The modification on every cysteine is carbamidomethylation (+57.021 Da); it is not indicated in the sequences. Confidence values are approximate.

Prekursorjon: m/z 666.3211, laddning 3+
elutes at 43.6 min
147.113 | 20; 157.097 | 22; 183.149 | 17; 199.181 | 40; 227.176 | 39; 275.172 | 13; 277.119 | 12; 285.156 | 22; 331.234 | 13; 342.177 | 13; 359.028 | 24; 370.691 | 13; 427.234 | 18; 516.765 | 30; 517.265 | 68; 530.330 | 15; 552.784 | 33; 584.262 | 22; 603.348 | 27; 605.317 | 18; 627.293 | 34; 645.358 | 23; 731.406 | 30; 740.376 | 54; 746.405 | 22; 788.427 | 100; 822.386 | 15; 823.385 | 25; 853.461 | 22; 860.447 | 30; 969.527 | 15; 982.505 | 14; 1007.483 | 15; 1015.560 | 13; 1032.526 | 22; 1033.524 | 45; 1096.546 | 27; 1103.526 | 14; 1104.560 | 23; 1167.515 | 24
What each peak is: y1 +K = 147.113 | y3 +AL = 331.234 | y5 +AQ = 530.330 | y6 +D = 645.358 | y7 +T = 746.405 | y8 +N = 860.447 | y9 +M[Oxidation] = 1007.483 | y10 +C = 1167.515 | y10++ = 584.262 | b2 +GV = 157.097 | b3 +Q = 285.156 | b4 +G = 342.177
Possible identities:
- GVQGVEFICM[Oxidation]NTDAQALK (very strong, 99%)
Theoretical neutral mass: 1995.9394 Da; Precursor mass error: +1.0 ppm; Share of listed intensity explained: 23%; Bond coverage: 11 of 17; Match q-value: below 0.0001; Protein match: Cell division protein FtsZ (ftsZ, Q0K6M9); Position in protein: 36-53; Species: Cupriavidus necator; Neutral mass: 1995.941 Da
Probable co-eluting peptide: HLGATM[Oxidation]IIENLGGAGGTIGAK/3 at m/z 666.35, with y3 = 275.172 | y7 = 603.348 | b6 = 627.293 | y9 = 731.406 | b7 = 740.376 | y10 = 788.427 | b8 = 853.461 | b9 = 982.505 | y12 = 1015.560 | b10 = 1096.546

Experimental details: The sample comes from Cupriavidus necator H16. Sample conditions: strain: H16 (DSM 428); genome: GCA_000009285.2; material: whole cells; setting: chemostat steady state; medium: minimal medium, ammonium limitation (fructose carbon source); dilution rate: 0.25 per hour. Cleaved with trypsin. How were the spectra acquired? On Q Exactive HF, using HCD.